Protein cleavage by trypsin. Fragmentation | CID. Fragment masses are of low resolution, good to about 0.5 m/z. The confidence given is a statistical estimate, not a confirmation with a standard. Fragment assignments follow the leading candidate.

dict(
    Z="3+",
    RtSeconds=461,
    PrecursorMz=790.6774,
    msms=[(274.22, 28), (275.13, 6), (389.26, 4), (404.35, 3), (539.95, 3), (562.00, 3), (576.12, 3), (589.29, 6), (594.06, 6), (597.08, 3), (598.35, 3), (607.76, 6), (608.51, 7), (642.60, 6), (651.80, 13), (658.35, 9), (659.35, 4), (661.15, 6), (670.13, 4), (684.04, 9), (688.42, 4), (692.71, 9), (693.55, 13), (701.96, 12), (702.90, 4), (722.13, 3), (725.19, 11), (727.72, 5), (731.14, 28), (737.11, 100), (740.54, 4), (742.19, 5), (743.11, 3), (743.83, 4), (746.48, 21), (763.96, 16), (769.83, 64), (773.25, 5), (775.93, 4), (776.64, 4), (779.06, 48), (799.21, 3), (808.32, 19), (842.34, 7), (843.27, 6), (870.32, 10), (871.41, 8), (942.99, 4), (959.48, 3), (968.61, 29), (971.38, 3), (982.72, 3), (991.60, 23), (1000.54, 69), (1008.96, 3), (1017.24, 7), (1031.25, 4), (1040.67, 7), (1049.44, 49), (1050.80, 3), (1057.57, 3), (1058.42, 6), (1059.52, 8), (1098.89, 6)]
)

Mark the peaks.
274.22 → y(2) +VR
389.26 → y(3) +D
589.29 → y(5) +AE
968.61 → y(8) +PDS(ph)
404.35 → b(1) +(tmtpro)-V
688.42 → b(3) +M(ox)H
651.80 → b(8)++
701.96 → b(9)++ +T
808.32 → b(11)++ +PD
991.60 → b(14)++ +S(ph)AE
658.35 → y(6)-H3PO4
870.32 → y(8)-H3PO4
598.35 → y(11)-H3PO4++
1059.52 → b(6)-H2O
659.35 → y(6)-H3PO4 M+1

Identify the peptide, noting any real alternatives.
  (tmtpro)-VM(ox)HTQC(cam)HSTPDS(ph)AEDVR	strong

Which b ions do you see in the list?
b1, b3, b8, b9, b11 and b14.

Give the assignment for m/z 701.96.
That's b(9)++ at m/z 701.96, in other words the first 9 residues (VMHTQCHST), charge 2+.

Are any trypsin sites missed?
No, none.